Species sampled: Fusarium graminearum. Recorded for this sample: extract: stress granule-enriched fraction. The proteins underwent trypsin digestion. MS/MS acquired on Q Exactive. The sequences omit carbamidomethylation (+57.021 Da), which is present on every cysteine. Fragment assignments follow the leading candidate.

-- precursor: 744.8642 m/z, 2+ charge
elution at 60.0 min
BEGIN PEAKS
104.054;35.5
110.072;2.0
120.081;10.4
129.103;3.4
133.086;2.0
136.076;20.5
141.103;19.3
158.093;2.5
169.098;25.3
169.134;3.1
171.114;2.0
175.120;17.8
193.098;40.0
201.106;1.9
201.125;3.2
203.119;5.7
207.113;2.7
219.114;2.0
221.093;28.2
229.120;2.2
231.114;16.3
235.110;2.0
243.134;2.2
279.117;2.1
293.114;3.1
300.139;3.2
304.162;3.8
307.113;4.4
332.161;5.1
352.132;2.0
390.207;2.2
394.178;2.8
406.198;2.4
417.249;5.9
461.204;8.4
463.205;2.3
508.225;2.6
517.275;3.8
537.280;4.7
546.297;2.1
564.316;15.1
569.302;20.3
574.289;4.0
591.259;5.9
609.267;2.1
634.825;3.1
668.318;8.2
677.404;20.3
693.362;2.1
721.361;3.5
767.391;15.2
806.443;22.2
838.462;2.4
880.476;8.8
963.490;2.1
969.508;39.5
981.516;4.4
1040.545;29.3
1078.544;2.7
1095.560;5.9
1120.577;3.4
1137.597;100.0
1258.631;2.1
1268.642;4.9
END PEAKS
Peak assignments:
y1 +R	175.12
y2 +E	304.16
y3 +L	417.25
y4 +F	564.32
y5 +L	677.40
y6 +E	806.44
y7 +Y	969.51
y8 +A	1040.55
y9 +P	1137.60
y9++	569.30
y10 +M	1268.64
y10++	634.83
b2 +GY	221.09
b3 +M	352.13
y1-NH3	158.09
y9-NH3	1120.58
a2	193.10
internal PA-CO	141.10
internal PA	169.10
internal AY-CO	207.11
internal AY	235.11
internal EL	243.13
internal YE	293.11
internal MPA	300.14
internal PAY	332.16
internal ELF	390.21
internal YEL	406.20
internal PAYE	461.20
internal YMPA	463.21
internal PAYEL	574.29
internal PAYELF	721.36
immonium M	104.05
immonium F	120.08
immonium Y	136.08
Best hit: GYMPAYELFLER (almost certain, 99%)
Mods: none; Mass error: +1.3 ppm; Matched intensity: 80%; Bond coverage: 10 of 11; Measured neutral mass: 1487.714 Da; Order taken from the database: G1-Y2